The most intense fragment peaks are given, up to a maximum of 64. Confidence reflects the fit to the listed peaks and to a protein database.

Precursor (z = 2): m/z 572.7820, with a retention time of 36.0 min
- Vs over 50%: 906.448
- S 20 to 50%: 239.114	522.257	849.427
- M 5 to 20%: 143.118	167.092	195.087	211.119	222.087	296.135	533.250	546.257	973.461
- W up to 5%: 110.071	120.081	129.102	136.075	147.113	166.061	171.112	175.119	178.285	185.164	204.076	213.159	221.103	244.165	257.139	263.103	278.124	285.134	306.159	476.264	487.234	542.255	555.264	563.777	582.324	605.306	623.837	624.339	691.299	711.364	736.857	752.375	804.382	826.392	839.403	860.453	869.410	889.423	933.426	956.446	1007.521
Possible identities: {"THGPFEAVMR": 0.99}
Modified residues: none
Calculated monoisotopic mass: 1143.5495 Da
Precursor error: -0.1 ppm
Explained intensity: 73%
Bonds covered: 8 of 9
Species: Homo sapiens
Precursor neutral mass: 1143.549 Da
Assigned peaks: 175.119 is y1 +R, 306.159 is y2 +M, 476.264 is y4 +AV, 605.306 is y5 +E, 752.375 is y6 +F, 849.427 is y7 +P, 906.448 is y8 +G, 522.257 is y9^2 +H, 239.114 is b2 +TH, 296.135 is b3 +G, 839.403 is b8, 889.423 is y8-NH3, 221.103 is b2-H2O, 278.124 is b3-H2O, 211.119 is a2, 563.777 is parent-H2O^2, 143.118 is int AV-CO, 167.092 is int HG-CO, 171.112 is int AV, 195.087 is int HG, 110.071 is immonium H, 120.081 is immonium F

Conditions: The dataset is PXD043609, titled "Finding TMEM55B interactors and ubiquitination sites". Sample from Homo sapiens. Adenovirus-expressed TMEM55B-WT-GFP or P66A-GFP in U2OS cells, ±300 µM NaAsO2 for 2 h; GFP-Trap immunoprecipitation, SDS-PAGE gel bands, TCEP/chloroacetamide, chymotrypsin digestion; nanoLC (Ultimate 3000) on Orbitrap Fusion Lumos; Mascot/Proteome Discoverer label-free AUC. Recorded for this sample: strain: U2OS; material: cells; genotype: overexpression of TMEM55B-GFP; extract: GFP immunoprecipitation, gel bands. Instrument: Orbitrap Fusion Lumos, HCD.